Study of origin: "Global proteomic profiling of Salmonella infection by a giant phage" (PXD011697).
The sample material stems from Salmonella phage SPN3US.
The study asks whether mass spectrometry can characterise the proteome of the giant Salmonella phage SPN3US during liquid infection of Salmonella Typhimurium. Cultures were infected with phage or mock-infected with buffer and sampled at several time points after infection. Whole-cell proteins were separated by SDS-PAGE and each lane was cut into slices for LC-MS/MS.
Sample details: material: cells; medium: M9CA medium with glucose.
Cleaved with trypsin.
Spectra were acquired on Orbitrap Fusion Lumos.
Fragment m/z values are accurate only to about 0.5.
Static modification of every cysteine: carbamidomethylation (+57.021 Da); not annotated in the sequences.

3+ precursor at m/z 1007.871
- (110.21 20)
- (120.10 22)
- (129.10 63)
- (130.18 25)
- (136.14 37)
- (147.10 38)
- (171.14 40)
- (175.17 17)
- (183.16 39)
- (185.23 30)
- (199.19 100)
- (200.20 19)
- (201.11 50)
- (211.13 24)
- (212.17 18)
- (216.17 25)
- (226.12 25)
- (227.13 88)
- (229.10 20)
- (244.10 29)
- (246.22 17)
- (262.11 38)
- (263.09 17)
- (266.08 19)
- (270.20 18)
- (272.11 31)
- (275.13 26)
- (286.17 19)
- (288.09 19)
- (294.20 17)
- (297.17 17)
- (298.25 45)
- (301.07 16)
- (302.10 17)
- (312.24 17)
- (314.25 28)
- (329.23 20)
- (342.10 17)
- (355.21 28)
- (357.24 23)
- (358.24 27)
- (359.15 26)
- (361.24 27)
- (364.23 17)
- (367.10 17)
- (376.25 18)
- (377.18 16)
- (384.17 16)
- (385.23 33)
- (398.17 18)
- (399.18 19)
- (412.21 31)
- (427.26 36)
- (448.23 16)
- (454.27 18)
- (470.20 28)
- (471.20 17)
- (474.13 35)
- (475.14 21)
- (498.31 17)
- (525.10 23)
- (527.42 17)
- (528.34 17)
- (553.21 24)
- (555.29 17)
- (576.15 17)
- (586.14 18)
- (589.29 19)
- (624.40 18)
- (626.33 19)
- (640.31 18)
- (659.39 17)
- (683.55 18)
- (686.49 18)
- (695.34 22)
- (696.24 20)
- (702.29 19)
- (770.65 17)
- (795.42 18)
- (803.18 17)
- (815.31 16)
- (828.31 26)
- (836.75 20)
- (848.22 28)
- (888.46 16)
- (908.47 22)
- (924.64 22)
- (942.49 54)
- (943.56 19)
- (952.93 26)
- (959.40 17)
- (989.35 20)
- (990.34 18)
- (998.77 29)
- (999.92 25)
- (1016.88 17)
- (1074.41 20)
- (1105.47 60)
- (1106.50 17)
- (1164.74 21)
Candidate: LLAEAGFTADKPLTFDLLYNTSDLHKK
Assignment confidence: 0.99
Elemental formula: C139H217N33O42
Matched intensity: 33%
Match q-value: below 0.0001
Observed mass: 3020.591 Da
Stretches of unproven order: T8-K11, P12-L13, T14-L18, T21-S22, D23-L24
Ion assignments:
  147.10 y1 +K
  275.13 y2 +K
  412.21 y3 +H
  640.31 y5 +DL
  828.31 y7 +TS
  942.49 y8 +N
  1105.47 y9 +Y
  848.22 y14^2
  952.93 y16^2 +PL
  227.13 b2 +LL
  298.25 b3 +A
  427.26 b4 +E
  498.31 b5 +A
  555.29 b6 +G
  702.29 b7 +F
  129.10 y1-H2O
  199.19 a2
  270.20 a3
  110.21 imm(H)
  120.10 imm(F)
  136.14 imm(Y)
  943.56 y8+i
  1106.50 y9+i